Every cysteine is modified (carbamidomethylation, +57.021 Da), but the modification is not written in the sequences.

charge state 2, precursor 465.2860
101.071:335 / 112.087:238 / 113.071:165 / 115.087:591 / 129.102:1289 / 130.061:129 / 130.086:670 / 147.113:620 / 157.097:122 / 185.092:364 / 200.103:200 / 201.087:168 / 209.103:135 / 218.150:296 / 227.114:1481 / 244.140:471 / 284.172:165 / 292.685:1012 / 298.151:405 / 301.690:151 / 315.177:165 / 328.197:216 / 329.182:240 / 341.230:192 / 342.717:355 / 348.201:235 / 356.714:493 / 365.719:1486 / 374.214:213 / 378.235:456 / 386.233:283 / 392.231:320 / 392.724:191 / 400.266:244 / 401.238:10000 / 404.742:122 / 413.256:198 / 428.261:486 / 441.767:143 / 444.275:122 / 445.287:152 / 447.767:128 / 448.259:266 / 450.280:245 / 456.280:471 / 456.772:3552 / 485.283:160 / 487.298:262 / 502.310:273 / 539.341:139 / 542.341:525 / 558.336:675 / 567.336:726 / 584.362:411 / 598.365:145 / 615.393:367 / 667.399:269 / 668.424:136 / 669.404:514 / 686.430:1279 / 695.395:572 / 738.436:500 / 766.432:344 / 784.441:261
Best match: SRAIRQAK
Posterior probability: 0.99
Competing matches: n/a
Precursor mass error: +0.9 ppm
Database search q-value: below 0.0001
Measured neutral mass: 928.557 Da
Order taken from the database: S1-R2
Marked peaks: Imm-Q 101.071 | Imm-R-17 112.087 | y1-18 129.102 | y1-17 130.086 | y1 147.113 | QA internal 200.103 | y2 218.150 | b2-17 227.114 | b2 244.140 | b5-17(2+) 284.172 | b5(2+) 292.685 | b3-17 298.151 | b3 315.177 | y3-18 328.197 | y3-17 329.182 | RAI internal 341.230 | b6-17(2+) 348.201 | b6(2+) 356.714 | b7(2+) 392.231 | a4 400.266 | y7-17(2+) 413.256 | b4 428.261 | parent-18(2+) 456.280 | parent-17(2+) 456.772 | y4-17 485.283 | y4 502.310 | b5-17 567.336 | b5 584.362 | y5-17 598.365 | y5 615.393 | y6-17 669.404 | y6 686.430 | b6-17 695.395 | b7-17 766.432

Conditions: This sample is of Mus musculus origin. Recorded for this sample: fraction: SAX fraction pH 11. The proteins underwent trypsin digestion. These are HCD spectra.